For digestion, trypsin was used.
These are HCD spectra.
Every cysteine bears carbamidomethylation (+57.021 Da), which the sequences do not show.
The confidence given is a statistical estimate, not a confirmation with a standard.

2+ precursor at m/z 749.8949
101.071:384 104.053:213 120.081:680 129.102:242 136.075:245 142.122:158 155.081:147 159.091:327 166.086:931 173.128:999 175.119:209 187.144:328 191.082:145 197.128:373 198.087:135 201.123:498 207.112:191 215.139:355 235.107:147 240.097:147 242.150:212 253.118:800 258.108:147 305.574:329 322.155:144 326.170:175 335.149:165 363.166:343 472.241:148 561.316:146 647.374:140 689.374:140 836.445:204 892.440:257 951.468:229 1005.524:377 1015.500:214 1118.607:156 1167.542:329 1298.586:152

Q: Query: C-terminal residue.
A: Phenylalanine (F).

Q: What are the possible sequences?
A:
* LTEQYKELLQSF (0.99)

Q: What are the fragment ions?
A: y1 = 166.086; y2 = 253.118; Imm-F = 120.081; Imm-Q = 101.071; b8 = 1005.524; b2-H2O = 197.128; b2 = 215.139; y3-H2O = 363.166; a2 = 187.144; b7 = 892.440; Imm-Y = 136.075; internal LQ = 242.150; b3-H2O = 326.170; b9 = 1118.607; b4 = 472.241; internal EQ-H2O = 240.097; y2-H2O = 235.107; internal EQ = 258.108

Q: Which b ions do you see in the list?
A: b2, b4, b7, b8 and b9.

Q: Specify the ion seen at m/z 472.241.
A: You are looking at b4 at m/z 472.241, which corresponds to the first 4 residues (LTEQ), charge 1+.

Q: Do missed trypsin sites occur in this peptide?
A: 1, C-terminal to K6.